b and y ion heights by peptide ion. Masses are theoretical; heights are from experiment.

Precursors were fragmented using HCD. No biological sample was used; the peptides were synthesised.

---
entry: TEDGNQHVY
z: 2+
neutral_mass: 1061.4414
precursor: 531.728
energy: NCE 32
msms:
- [182.08, 1711, "y1"]
- [231.10, 7260, "b2"]
- [281.15, 550, "y2"]
- [346.12, 885, "b3"]
- [391.66, 585, "b7++"]
- [416.68, 207, "y7++"]
- [418.21, 3293, "y3"]
- [546.27, 478, "y4"]
- [645.25, 265, "b6"]
- [660.31, 632, "y5"]
- [717.33, 2842, "y6"]
- [782.31, 622, "b7"]
- [832.36, 9999, "y7"]
- [881.37, 272, "b8"]
- [961.40, 983, "y8"]

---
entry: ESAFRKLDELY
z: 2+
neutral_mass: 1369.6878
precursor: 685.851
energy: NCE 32
msms:
- [182.08, 9999, "y1"]
- [217.08, 2798, "b2"]
- [288.12, 820, "b3"]
- [295.17, 3374, "y2"]
- [416.74, 807, "b7++"]
- [474.25, 4733, "b8++"]
- [538.77, 4580, "b9++"]
- [577.81, 940, "y9++"]
- [591.29, 1210, "b5"]
- [595.31, 5410, "b10++"]
- [621.33, 1485, "y10++"]
- [719.38, 2004, "b6"]
- [832.47, 3398, "b7"]
- [936.51, 1318, "y7"]
- [947.49, 9306, "b8"]
- [1076.54, 8158, "b9"]
- [1083.58, 1086, "y8"]
- [1154.62, 1556, "y9"]
- [1189.62, 1483, "b10"]

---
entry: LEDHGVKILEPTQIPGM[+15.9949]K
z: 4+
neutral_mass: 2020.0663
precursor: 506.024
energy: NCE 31
msms:
- [147.11, 388, "y1"]
- [224.61, 2141, "y4++"]
- [243.13, 673, "b2"]
- [281.16, 64, "y5++"]
- [294.15, 599, "y2"]
- [345.19, 33, "y6++"]
- [351.17, 1037, "y3"]
- [358.16, 149, "b3"]
- [378.88, 54, "b10+++"]
- [390.21, 48, "b7++"]
- [411.23, 552, "b11+++"]
- [444.91, 641, "b12+++"]
- [446.75, 238, "b8++"]
- [448.22, 9999, "y4"]
- [495.22, 232, "b4"]
- [503.29, 268, "b9++"]
- [552.24, 281, "b5"]
- [561.31, 1233, "y5"]
- [567.81, 1634, "b10++"]
- [616.34, 494, "b11++"]
- [651.31, 1086, "b6"]
- [666.86, 1329, "b12++"]
- [689.37, 343, "y6"]
- [730.89, 1537, "b13++"]
- [779.40, 437, "b7"]
- [787.43, 66, "b14++"]
- [892.49, 401, "b8"]
- [1005.57, 398, "b9"]
- [1134.62, 1119, "b10"]

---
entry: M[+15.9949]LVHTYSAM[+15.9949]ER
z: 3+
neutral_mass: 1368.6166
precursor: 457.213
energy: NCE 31
msms:
- [175.12, 1924, "y1"]
- [226.10, 227, "y3++"]
- [261.13, 340, "b2"]
- [261.62, 685, "y4++"]
- [304.16, 1289, "y2"]
- [305.14, 317, "y5++"]
- [360.20, 792, "b3"]
- [386.67, 248, "y6++"]
- [451.20, 3325, "y3"]
- [497.25, 356, "b4"]
- [505.72, 1965, "y8++"]
- [522.23, 3449, "y4"]
- [555.26, 1108, "y9++"]
- [598.30, 652, "b5"]
- [609.27, 9999, "y5"]
- [611.80, 1168, "y10++"]
- [772.33, 2474, "y6"]
- [873.38, 2646, "y7"]

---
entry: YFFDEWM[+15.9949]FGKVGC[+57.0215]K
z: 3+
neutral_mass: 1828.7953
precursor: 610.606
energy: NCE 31
msms:
- [147.11, 1516, "y1"]
- [307.14, 843, "y2"]
- [311.14, 3156, "b2"]
- [364.16, 2568, "y3"]
- [463.23, 1952, "y4"]
- [471.73, 519, "y8++"]
- [564.77, 2644, "y9++"]
- [591.33, 678, "y5"]
- [629.29, 1905, "y10++"]
- [648.35, 2917, "y6"]
- [686.80, 3576, "y11++"]
- [760.34, 9999, "y12++"]
- [795.42, 3740, "y7"]
- [833.87, 2248, "y13++"]
- [942.45, 2168, "y8"]
- [1128.53, 869, "y9"]
- [1257.58, 375, "y10"]
- [1372.60, 267, "y11"]